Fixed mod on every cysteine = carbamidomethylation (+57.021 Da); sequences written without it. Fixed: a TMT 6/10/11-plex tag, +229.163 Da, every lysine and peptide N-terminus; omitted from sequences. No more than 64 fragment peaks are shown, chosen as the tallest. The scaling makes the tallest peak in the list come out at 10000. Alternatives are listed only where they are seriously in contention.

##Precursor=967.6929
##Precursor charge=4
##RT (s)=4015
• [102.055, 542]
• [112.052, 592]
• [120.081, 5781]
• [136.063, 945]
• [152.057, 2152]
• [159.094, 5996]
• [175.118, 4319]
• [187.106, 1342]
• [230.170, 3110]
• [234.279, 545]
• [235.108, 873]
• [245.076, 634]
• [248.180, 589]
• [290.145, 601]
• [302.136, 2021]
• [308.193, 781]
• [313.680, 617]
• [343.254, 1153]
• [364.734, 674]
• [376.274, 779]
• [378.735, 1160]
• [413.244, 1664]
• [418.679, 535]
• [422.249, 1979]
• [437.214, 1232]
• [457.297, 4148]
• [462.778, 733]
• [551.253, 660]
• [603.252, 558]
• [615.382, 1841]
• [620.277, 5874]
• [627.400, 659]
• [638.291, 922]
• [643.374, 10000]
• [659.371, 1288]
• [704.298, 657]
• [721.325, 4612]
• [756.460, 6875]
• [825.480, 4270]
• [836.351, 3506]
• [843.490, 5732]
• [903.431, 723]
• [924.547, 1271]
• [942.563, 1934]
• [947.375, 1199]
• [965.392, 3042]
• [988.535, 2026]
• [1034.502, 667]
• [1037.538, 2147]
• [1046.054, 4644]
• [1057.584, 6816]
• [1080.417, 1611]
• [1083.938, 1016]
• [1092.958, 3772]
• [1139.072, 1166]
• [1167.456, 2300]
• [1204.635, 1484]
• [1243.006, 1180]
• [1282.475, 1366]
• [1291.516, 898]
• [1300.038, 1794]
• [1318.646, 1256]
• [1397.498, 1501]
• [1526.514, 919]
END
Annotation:
102.055: immonium E
120.081: immonium F
159.094: immonium W
175.118: y1
187.106: int SV
230.170: intact tag
245.076: int ED
290.145: y2
302.136: int SVD
343.254: b1
437.214: y3
457.297: b2
551.253: y4
615.382: a3
620.277: y5-H2O
638.291: y5
643.374: b3
659.371: int WKD
721.325: y6-CH4SO
756.460: b4
825.480: b5-H2O
836.351: y7-CH4SO
843.490: b5
924.547: b6-H2O
942.563: b6
965.392: y8-CH4SO
988.535: b12^2+
1037.538: b13-NH3^2+
1046.054: b13^2+
1057.584: b7
1080.417: y9-CH4SO
1167.456: y10-CH4SO
1282.475: y11-CH4SO
1318.646: b17^2+
1397.498: y12-CH4SO
Top hit: LNWLSVDFNNWKDWEDDSDEDM(+15.99)SNFDR picked at isotope +1 (0.98)
PTMs: oxidation on M22; From protein: Prostaglandin E synthase 3 (PTGES3, Q15185); Location: 96-122; Measured neutral mass: 3866.742 Da (M+1 peak); Order taken from the database: F8-K12, W14-D17, S18-M22

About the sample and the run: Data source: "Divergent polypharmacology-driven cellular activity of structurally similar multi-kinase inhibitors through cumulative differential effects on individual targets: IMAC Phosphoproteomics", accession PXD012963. The analysed material came from Homo sapiens. enzyme=trypsin. Note that the instrument was Q Exactive.